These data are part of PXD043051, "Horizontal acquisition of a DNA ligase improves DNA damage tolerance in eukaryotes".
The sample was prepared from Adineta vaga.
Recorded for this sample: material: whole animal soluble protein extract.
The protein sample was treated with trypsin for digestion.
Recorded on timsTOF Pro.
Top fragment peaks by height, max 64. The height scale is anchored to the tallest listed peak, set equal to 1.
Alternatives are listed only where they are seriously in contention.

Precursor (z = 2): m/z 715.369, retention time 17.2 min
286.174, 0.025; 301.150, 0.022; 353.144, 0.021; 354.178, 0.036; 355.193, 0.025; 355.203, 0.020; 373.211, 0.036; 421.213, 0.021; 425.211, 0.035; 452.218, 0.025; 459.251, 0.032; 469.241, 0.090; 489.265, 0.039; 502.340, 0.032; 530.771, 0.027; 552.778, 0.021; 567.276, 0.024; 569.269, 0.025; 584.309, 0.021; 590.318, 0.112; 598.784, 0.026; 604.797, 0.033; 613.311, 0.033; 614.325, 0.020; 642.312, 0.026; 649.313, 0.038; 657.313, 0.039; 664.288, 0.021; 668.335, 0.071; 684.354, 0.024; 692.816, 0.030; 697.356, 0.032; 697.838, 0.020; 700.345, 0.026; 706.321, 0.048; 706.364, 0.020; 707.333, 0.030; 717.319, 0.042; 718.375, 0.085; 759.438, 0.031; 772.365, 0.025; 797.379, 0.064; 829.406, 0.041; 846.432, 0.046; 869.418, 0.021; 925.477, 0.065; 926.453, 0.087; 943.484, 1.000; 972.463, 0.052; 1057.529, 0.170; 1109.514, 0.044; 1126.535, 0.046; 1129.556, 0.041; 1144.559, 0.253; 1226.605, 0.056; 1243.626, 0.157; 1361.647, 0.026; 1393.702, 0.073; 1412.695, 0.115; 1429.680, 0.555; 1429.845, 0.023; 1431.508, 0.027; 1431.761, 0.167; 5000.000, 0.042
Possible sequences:
1. SVVSNPQQTNVEK	near certain, 99%
Theoretical neutral mass: 1428.7209 Da
Explained intensity: 56%
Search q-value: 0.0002
Neutral mass: 1428.723 Da
Stretches of unproven order: S1-V2, N10-K13
Annotated peaks:
286.174, 0.025 [b3]; 301.150, 0.022 [int(VSN)]; 353.144, 0.021 [none]; 354.178, 0.036 [int(PQQ)]; 355.193, 0.025 [b4-H2O]; 355.203, 0.020 [none]; 373.211, 0.036 [b4]; 421.213, 0.021 [none]; 425.211, 0.035 [none]; 452.218, 0.025 [none]; 459.251, 0.032 [none]; 469.241, 0.090 [b5-H2O]; 489.265, 0.039 [y4]; 502.340, 0.032 [none]; 530.771, 0.027 [none]; 552.778, 0.021 [none]; 567.276, 0.024 [b6-NH3]; 569.269, 0.025 [int(PQQTN)]; 584.309, 0.021 [b6]; 590.318, 0.112 [y5]; 598.784, 0.026 [none]; 604.797, 0.033 [none]; 613.311, 0.033 [y11-H2O++]; 614.325, 0.020 [none]; 642.312, 0.026 [none]; 649.313, 0.038 [none]; 657.313, 0.039 [none]; 664.288, 0.021 [none]; 668.335, 0.071 [int(PQQTNV)]; 684.354, 0.024 [none]; 692.816, 0.030 [none]; 697.356, 0.032 [none]; 697.838, 0.020 [none]; 700.345, 0.026 [none]; 706.321, 0.048 [none]; 706.364, 0.020 [precursor-H2O++]; 707.333, 0.030 [none]; 717.319, 0.042 [none]; 718.375, 0.085 [y6]; 759.438, 0.031 [none]; 772.365, 0.025 [none]; 797.379, 0.064 [none]; 829.406, 0.041 [y7-NH3]; 846.432, 0.046 [y7]; 869.418, 0.021 [none]; 925.477, 0.065 [y8-H2O]; 926.453, 0.087 [y8-NH3]; 943.484, 1.000 [y8]; 972.463, 0.052 [none]; 1057.529, 0.170 [y9]; 1109.514, 0.044 [none]; 1126.535, 0.046 [y10-H2O]; 1129.556, 0.041 [none]; 1144.559, 0.253 [y10]; 1226.605, 0.056 [y11-NH3]; 1243.626, 0.157 [y11]; 1361.647, 0.026 [none]; 1393.702, 0.073 [none]; 1412.695, 0.115 [none]; 1429.680, 0.555 [none]; 1429.845, 0.023 [none]; 1431.508, 0.027 [none]; 1431.761, 0.167 [none]; 5000.000, 0.042 [none]